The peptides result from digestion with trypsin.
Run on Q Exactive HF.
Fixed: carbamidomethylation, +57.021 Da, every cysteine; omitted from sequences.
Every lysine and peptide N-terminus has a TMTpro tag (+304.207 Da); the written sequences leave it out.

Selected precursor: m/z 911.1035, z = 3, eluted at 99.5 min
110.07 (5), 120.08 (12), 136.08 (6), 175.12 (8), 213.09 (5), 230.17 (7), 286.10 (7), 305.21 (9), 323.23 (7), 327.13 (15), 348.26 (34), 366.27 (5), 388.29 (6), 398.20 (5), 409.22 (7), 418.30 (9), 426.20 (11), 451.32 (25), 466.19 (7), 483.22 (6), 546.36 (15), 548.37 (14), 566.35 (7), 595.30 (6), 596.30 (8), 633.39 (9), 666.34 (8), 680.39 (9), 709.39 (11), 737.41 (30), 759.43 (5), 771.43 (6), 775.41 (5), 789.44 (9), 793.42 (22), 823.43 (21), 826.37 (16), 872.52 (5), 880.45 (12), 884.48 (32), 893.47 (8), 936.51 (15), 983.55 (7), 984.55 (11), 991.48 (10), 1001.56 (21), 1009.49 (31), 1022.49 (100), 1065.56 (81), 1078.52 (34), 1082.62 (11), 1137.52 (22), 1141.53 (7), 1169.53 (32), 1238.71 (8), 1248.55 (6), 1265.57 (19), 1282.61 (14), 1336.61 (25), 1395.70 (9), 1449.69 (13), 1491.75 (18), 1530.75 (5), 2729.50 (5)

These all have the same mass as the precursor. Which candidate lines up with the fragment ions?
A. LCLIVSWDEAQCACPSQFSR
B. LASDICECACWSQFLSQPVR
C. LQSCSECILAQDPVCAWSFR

Candidate C. Ion types: b and y; matched: 3 for A, 2 for B and 19 for C.

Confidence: 99%
Peak identities: imm. F at 120.08, y1 at 175.12, DP internal at 213.09, tag ion at 305.21, y3 at 409.22, b1 at 418.30, b2 at 546.36, y4 at 595.30, b3 at 633.39, y5 at 666.34, b4-H2O at 775.41, b4 at 793.42, y6 at 826.37, b5 at 880.45, b6-H2O at 991.48, b6 at 1009.49, y8 at 1022.49, y9 at 1137.52, a7 at 1141.53, b7 at 1169.53, y10-NH3 at 1248.55, y10 at 1265.57, b8 at 1282.61, y11 at 1336.61, b9 at 1395.70, y12 at 1449.69